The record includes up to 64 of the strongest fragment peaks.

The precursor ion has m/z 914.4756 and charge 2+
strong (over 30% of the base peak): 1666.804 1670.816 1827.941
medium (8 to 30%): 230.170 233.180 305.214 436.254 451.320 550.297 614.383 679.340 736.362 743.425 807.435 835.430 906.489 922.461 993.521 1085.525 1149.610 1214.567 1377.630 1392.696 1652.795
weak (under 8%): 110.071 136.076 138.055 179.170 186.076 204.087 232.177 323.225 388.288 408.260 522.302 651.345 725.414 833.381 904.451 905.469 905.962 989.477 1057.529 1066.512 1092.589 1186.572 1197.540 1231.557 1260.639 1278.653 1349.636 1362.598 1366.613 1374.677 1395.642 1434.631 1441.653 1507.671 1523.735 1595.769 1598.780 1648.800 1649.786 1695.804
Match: [TMTpro]-MNEGVSYEYK[TMTpro] - 99%
Monoisotopic mass: 1826.9370 Da
Precursor mass error: -0.2 ppm
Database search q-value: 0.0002
Order taken from the database: none
Assigned peaks:
451.320  y1 +K[TMTpro]
614.383  y2 +Y
743.425  y3 +E
906.489  y4 +Y
993.521  y5 +S
1092.589  y6 +V
1149.610  y7 +G
1278.653  y8 +E
1392.696  y9 +N
436.254  b1 +[TMTpro]-M
550.297  b2 +N
679.340  b3 +E
736.362  b4 +G
835.430  b5 +V
922.461  b6 +S
1085.525  b7 +Y
1214.567  b8 +E
1377.630  b9 +Y
725.414  y3-H2O
1260.639  y8-H2O
1374.677  y9-H2O
904.451  b6-H2O
1197.540  b8-NH3
408.260  a1
522.302  a2
651.345  a3
807.435  a5
1057.529  a7
1186.572  a8
1349.636  a9
905.469  parent-H2O^2
905.962  parent-NH3^2
1827.941  parent
136.076  imm(Y)
305.214  intact tag

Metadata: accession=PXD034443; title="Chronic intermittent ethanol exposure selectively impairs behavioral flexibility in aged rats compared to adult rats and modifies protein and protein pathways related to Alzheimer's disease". Sample origin: Rattus norvegicus. Sample details: material: hippocampus; time: aged (70 weeks old at start); tmt mix: ethanol gavage and water gavage rats; fraction: 23. Digestion was done with trypsin. Recorded on Q Exactive HF.